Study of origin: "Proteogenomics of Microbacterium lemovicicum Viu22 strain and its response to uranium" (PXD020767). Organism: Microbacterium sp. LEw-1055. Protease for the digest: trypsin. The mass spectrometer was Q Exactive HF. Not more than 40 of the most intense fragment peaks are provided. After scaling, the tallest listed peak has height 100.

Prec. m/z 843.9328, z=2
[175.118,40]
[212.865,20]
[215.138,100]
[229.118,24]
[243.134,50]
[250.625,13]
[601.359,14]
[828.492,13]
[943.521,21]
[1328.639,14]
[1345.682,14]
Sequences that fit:
  EIVEDSADQVVEVVR 0.90
Chemical formula: C71H119N19O28
Share of listed intensity explained: 85%
Bond coverage: 5 of 14
Precursor neutral mass: 1685.851 Da
Annotation: y1 at 175.118, a2 at 215.138, VE internal at 229.118, b2 at 243.134, y5 at 601.359, y7 at 828.492, y8 at 943.521, y12-NH3 at 1328.639